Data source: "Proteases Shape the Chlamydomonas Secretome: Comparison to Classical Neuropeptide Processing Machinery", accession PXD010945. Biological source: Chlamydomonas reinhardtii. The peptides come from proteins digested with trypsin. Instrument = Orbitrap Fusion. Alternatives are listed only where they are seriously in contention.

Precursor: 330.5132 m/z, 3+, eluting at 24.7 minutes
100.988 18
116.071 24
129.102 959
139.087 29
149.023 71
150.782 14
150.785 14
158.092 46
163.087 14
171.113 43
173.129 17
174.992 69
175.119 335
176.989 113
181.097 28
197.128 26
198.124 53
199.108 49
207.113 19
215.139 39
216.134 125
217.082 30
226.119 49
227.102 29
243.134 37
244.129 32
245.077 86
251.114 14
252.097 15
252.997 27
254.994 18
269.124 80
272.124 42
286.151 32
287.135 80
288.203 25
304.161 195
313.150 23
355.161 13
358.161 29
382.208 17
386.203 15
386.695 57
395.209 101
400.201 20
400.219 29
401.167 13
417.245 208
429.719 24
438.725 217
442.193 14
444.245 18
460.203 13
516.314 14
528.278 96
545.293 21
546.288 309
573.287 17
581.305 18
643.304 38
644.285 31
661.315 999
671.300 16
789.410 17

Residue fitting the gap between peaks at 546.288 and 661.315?
Observed difference: 115.027. Matching residue: aspartate (D). Residue mass: 115.027.

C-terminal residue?
The residue is arginine (R).

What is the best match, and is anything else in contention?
{"LSKDEIER": 0.99}

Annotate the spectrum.
ion	m/z
y1-NH3	158.092
a2	173.129
y1	175.119
internal-SK-H2O	198.124
internal-EI-CO	215.139
internal-SK	216.134
internal-DE-CO	217.082
internal-EI	243.134
internal-KD	244.129
internal-DE	245.077
y2-H2O	286.151
y2-NH3	287.135
y2	304.161
internal-DEI	358.161
y6-H2O^2	386.203
y6-NH3^2	386.695
y6^2	395.209
y3-NH3	400.219
y3	417.245
y7-H2O^2	429.719
y7^2	438.725
b4	444.245
internal-SKDE	460.203
y4-H2O	528.278
a5	545.293
y4	546.288
b5	573.287
y5-H2O	643.304
y5-NH3	644.285
y5	661.315
y6	789.410

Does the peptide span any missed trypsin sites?
1: after K3.

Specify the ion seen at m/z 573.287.
The ion at m/z 573.287 is b5, corresponding to the first 5 residues (LSKDE), charge 1+.

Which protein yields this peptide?
Heat shock 70 kDa protein (HSP70, P25840), residues 516 to 523; number of other genes with the same peptide: 1.

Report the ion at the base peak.
m/z 661.315 is due to y5, that is, the last 5 residues (DEIER), charge 1+.